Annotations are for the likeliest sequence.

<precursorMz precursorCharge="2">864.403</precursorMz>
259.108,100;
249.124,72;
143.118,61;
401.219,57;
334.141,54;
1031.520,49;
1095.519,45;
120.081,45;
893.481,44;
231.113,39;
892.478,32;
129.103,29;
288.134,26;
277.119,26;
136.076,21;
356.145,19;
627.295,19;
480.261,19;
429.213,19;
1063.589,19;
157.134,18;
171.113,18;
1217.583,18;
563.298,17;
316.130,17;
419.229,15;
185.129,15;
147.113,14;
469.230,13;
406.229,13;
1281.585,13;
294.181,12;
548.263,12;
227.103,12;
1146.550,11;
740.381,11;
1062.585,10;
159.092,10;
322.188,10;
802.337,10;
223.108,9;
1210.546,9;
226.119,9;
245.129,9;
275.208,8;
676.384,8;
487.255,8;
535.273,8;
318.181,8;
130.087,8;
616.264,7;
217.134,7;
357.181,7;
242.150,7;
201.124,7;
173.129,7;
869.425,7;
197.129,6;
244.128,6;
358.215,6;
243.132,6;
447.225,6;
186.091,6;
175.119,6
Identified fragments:
- 259.11: b2-H2O
- 249.12: a2
- 143.12: internal-GI-CO
- 334.14: b3
- 1031.52: y8-CH4SO
- 1095.52: y8
- 120.08: immonium F
- 129.10: y1-H2O
- 277.12: b2
- 356.15: internal-PEE
- 627.30: y4
- 480.26: y3
- 429.21: b4-H2O
- 157.13: internal-IA-CO
- 171.11: internal-GI
- 1217.58: y10-CH4SO
- 563.30: y4-CH4SO
- 316.13: b3-H2O
- 419.23: a4
- 185.13: internal-IA
- 147.11: y1
- 469.23: internal-PEEI
- 1281.59: y10
- 294.18: y2
- 548.26: y8 2+
- 227.10: internal-PE
- 1146.55: y9-CH4SO
- 740.38: y5
- 159.09: immonium W
- 1210.55: y9
- 676.38: y5-CH4SO
- 318.18: internal-FGI
- 130.09: y1-NH3
- 616.26: internal-PEEIM(ox)
- 242.15: internal-GIA
- 869.43: y6
- 243.13: internal-EI
- 447.23: b4
Likeliest peptide: EFGIADPEEIM(ox)WFK - firm
Modifications: oxidation on M11
Elemental formula: C81H114N16O24S
Theoretical neutral mass: 1726.7913 Da
Matched intensity: 69%
Measured neutral mass: 1726.791 Da

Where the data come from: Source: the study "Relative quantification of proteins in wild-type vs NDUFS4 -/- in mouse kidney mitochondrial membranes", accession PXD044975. The sample material stems from Mus musculus. Experimental condition: material: kidney mitochondrial membranes; genotype: wild type; health: healthy; time: age 4-5 weeks. Cleavage enzyme: trypsin. MS2 spectra: HCD, acquired on Q Exactive HF.